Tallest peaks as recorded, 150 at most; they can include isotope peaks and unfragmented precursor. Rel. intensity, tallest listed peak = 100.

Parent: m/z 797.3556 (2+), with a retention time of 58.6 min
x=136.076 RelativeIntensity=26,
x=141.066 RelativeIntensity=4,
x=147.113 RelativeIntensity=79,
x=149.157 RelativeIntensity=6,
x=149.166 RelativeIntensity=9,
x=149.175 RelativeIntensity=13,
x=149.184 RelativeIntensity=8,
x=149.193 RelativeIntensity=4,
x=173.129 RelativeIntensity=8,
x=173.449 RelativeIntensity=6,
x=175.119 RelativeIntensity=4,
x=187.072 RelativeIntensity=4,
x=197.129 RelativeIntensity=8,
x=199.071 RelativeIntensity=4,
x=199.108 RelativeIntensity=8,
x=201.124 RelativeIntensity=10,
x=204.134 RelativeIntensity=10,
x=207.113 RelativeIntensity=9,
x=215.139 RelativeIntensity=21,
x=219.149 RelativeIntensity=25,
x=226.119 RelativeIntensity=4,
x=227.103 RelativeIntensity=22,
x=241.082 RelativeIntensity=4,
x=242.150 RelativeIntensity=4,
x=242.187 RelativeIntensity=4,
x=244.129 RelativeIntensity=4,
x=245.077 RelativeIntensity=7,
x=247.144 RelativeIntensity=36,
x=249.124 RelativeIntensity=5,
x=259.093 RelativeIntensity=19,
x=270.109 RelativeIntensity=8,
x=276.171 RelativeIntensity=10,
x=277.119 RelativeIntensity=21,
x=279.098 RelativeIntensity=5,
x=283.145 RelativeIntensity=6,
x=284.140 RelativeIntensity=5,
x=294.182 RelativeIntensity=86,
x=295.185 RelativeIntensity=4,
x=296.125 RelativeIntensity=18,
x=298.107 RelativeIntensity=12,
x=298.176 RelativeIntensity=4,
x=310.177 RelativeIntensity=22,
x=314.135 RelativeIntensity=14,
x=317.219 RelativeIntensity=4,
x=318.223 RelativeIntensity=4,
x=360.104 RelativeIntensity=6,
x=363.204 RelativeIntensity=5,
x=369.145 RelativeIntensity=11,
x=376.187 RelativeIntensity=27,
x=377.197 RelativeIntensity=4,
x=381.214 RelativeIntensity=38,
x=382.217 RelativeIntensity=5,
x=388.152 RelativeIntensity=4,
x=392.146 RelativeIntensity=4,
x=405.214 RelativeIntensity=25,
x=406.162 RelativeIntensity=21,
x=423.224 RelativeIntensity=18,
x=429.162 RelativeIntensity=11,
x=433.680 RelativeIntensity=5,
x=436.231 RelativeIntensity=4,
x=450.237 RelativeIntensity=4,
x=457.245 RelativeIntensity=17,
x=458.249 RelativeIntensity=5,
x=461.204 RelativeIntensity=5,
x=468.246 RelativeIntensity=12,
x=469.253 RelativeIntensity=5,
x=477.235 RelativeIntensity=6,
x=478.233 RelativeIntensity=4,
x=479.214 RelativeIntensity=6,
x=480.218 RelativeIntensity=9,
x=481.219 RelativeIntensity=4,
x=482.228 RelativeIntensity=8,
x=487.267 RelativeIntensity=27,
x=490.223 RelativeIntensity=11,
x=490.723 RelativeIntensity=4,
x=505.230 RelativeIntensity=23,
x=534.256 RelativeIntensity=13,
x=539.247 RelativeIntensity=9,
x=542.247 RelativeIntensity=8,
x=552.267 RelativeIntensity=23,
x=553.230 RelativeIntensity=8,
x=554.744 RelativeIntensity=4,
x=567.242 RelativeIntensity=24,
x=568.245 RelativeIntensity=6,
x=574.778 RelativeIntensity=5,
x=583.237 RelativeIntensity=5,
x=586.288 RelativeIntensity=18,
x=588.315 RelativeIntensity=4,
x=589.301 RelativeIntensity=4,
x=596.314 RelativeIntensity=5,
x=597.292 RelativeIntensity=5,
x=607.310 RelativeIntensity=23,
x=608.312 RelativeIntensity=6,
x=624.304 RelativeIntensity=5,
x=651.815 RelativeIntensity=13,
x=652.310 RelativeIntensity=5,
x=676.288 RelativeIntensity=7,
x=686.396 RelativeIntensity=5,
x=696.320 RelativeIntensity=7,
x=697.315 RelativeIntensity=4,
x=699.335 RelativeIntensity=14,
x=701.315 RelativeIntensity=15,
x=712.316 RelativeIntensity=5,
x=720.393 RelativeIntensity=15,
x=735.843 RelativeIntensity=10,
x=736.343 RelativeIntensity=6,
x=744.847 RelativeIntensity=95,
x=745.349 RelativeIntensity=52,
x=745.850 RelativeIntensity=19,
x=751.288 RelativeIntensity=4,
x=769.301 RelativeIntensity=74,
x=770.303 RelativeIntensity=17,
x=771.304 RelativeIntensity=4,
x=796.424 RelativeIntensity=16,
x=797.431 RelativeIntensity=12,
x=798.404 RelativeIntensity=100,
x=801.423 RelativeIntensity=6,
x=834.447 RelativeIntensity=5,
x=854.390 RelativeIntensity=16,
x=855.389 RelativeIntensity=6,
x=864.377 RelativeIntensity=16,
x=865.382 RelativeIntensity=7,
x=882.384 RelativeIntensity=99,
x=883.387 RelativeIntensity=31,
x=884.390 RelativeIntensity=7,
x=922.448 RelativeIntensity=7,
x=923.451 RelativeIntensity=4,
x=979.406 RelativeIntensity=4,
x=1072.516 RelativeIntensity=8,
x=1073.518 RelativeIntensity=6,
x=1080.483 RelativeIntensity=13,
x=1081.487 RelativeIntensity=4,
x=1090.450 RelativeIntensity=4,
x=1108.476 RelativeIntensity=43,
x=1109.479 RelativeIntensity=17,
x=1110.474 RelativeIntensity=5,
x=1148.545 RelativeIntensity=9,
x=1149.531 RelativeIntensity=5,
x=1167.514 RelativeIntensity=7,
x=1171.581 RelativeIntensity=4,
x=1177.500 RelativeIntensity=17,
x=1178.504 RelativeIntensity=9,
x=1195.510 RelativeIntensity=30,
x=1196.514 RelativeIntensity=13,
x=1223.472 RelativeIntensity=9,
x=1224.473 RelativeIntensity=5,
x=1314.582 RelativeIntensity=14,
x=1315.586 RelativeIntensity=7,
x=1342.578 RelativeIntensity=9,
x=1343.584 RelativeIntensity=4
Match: ELKDEDYN(deam)EFYK [99%]
PTMs: deamidation on N8; Molecular formula: C72H100N14O27; Calculated mass: 1592.6882 Da; Precursor error: +5.3 ppm; Intensity explained: 14%; Bond coverage: 9 of 11; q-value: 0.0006; Source protein: Chaperone protein HtpG (htpG, D5R9X6); Location: 235-246; Order not shown by the fragments: E1-L2, D4-E5
Fragment ions:
| m/z | ion |
|---|---|
| 147.11 | y1 |
| 136.08 | imm(Y) |
| 310.18 | y2 |
| 215.14 | a2 |
| 586.29 | y4 |
| 457.25 | y3 |
| 864.38 | y6 |
| 701.32 | y5 |
| 468.25 | b4-H2O |
| 1223.47 | y9 |
| 676.29 | y10++ |
| 865.38 | y6 isotope |
| 1224.47 | y9 isotope |
| 712.32 | b6-H2O |
| 458.25 | y3 isotope |
| 597.29 | b5-H2O |
| 469.25 | b4-H2O isotope |
| 979.41 | y7 |

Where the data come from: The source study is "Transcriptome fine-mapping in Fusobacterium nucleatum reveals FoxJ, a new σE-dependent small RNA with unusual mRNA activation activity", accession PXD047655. Sample from Fusobacterium nucleatum subsp. nucleatum ATCC 23726. The study maps transcript 5' and 3' ends in Fusobacterium nucleatum and characterises FoxJ, a sigma E-dependent small RNA. Proteomics compared cells overexpressing FoxJ from a plasmid with empty-plasmid controls, by analysis of an excised SDS gel band and by label-free total proteome analysis. Sample conditions: strain: ATCC 23726; material: cells; genome: NZ_CP028109.1. Proteolysis was carried out with trypsin. MS/MS on Orbitrap Fusion, fragmentation by HCD.